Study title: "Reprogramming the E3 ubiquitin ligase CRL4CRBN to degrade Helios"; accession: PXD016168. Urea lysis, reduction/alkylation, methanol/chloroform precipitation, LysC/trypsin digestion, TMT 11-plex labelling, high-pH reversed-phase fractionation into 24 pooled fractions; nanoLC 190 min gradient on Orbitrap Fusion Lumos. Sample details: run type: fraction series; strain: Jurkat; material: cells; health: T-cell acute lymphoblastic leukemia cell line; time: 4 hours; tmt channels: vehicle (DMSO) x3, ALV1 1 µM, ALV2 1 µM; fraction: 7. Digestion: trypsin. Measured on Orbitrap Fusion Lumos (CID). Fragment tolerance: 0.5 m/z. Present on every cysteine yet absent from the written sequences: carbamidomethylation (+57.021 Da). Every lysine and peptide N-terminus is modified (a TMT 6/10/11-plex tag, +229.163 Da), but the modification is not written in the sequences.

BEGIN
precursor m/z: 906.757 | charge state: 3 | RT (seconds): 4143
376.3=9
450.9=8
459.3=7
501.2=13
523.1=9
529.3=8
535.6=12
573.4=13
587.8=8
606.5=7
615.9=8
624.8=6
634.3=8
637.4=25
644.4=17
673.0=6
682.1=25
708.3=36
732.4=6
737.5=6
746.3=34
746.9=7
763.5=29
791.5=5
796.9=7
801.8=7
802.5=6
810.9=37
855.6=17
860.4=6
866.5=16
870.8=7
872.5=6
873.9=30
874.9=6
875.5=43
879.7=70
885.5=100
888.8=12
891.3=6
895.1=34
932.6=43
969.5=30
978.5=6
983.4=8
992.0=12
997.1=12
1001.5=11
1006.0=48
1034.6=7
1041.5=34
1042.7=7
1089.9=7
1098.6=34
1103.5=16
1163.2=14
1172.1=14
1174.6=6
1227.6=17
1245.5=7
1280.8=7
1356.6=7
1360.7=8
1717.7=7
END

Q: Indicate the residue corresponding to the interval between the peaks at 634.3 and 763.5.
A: The gap equals 129.2 and corresponds to glutamate (E), which has a residue mass of 129.0.

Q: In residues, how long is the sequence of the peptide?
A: It contains 19 residues.

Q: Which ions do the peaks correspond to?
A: y(1) = 376.3, b(6)++ = 450.9, b(7)++ = 501.2, a(4) = 606.5, b(9)-H2O++ = 615.9, b(9)++ = 624.8, b(4) = 634.3, y(3) = 637.4, b(10)-H2O++ = 673.0, b(10)++ = 682.1, y(4) = 708.3, b(11)-H2O++ = 737.5, b(11)++ = 746.3, b(5) = 763.5, b(12)++ = 810.9, y(5) = 855.6, b(13)-H2O++ = 866.5, a(6) = 872.5, b(13)++ = 875.5, b(14)++ = 932.6, y(6) = 969.5, y(14)++ = 978.5, b(15)-H2O++ = 997.1, b(7) = 1001.5, b(15)++ = 1006.0, b(16)++ = 1041.5, y(7) = 1098.6, b(18)-H2O++ = 1163.2, b(18)++ = 1172.1, y(8) = 1227.6, y(9) = 1356.6, y(12) = 1717.7

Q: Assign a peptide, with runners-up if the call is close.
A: AFSVEHTSCNEEENFANM(+15.99)K (confidence 99%)

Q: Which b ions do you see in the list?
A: b4, b5, b6, b7, b9, b10, b11, b12, b13, b14, b15, b16 and b18.

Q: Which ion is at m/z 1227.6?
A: m/z 1227.6 represents y(8), namely the last 8 residues (EENFANMK), charge 1+.

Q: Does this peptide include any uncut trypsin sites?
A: None were missed.